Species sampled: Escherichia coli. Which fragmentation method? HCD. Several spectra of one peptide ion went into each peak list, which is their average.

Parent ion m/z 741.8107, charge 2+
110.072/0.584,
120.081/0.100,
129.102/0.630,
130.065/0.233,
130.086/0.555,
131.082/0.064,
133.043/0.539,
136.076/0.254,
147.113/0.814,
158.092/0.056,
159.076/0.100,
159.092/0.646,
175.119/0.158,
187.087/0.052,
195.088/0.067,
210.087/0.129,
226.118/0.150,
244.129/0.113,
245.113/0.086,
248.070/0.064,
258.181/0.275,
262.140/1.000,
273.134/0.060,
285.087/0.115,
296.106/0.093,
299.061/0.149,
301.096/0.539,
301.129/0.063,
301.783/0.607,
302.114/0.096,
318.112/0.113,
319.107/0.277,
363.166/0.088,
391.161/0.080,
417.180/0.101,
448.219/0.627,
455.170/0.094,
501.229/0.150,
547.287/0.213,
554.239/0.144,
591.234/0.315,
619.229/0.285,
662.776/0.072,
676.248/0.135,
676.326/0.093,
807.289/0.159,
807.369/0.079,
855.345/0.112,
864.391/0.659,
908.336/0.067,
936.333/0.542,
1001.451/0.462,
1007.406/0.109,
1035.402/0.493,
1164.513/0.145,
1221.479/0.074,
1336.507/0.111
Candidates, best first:
1) ASC(cam)YHGMEVWDK (secure, 99%)
PTMs: carbamidomethylation on C3 | Monoisotopic mass: 1481.6068 Da | Bond coverage: 10 of 11 | Protein match: 2-octaprenylphenol hydroxylase (ubiI, P25535) | Protein positions: 75-86
Peak labels:
mz,ion
110.072,immonium H
129.102,y1-H2O
130.086,y1-NH3
131.082,a2
133.043,immonium C(cam)
136.076,immonium Y
147.113,y1
159.076,b2
159.092,immonium W
195.088,internal HG
244.129,y2-H2O
245.113,y2-NH3
248.070,internal SC(cam)
262.140,y2
273.134,internal YH-CO
301.096,b3-H2O
301.129,internal YH
302.114,internal WD
318.112,internal GME
319.107,b3
417.180,internal GMEV
448.219,y3
455.170,internal HGME
501.229,y8 2+
547.287,y4
591.234,a5
619.229,b5
662.776,y10 2+
676.248,b6
676.326,y5
807.289,b7
807.369,y6
864.391,y7
908.336,a8
936.333,b8
1001.451,y8
1007.406,a9
1035.402,b9
1164.513,y9
1221.479,b10
1336.507,b11